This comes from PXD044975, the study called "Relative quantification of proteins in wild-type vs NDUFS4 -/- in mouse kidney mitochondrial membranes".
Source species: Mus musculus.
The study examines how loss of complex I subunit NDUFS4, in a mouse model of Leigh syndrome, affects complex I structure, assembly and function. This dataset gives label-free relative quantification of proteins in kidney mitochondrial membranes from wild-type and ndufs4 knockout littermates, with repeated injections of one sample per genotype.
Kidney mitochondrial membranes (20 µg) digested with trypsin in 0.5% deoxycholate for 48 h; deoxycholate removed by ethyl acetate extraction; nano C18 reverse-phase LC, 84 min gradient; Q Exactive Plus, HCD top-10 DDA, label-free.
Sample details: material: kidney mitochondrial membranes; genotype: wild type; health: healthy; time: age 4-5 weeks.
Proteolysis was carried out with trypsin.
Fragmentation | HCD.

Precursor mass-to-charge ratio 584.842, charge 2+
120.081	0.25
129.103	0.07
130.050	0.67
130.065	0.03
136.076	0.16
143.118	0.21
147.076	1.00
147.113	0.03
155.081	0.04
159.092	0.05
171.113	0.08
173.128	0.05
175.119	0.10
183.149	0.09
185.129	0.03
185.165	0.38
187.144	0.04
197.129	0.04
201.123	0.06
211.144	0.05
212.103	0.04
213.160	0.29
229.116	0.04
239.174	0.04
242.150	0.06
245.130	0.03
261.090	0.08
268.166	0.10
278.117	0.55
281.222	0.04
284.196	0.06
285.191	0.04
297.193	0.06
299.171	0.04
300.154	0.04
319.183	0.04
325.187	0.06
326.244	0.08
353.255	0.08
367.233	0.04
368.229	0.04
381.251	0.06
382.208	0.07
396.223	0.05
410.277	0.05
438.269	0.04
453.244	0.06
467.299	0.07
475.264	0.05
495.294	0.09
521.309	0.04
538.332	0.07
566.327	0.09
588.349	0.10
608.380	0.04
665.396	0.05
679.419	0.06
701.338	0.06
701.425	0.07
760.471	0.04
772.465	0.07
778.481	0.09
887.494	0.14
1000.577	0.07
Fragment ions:
m/z 147.076: y1 +Q
m/z 278.117: y2 +M
m/z 213.160: b2 +LV
m/z 326.244: b3 +L
m/z 608.380: b7
m/z 778.481: b9 +LG
m/z 130.050: y1-NH3
m/z 261.090: y2-NH3
m/z 760.471: b9-H2O
m/z 185.165: a2
m/z 143.118: int(LG-CO)
m/z 155.081: int(GP)
m/z 171.113: int(LG)
m/z 183.149: int(PL-CO)
m/z 185.129: int(LA)
m/z 211.144: int(PL)
m/z 212.103: int(GGP)
m/z 242.150: int(LAG)
m/z 245.130: int(IM)
m/z 268.166: int(GPL)
m/z 284.196: int(VLA)
m/z 299.171: int(LAGG)
m/z 325.187: int(GGPL)
m/z 381.251: int(PLGI)
Assignment: LVLAGGPLGIMQ (confidence 0.99)
Modifications: none | Calculated monoisotopic mass: 1167.6686 Da | Explained intensity: 61% | Protein's organism: Mus musculus | Specificity: one end was not made by the enzyme | Order not shown by the fragments: L1-V2, A4-P7, L8-G9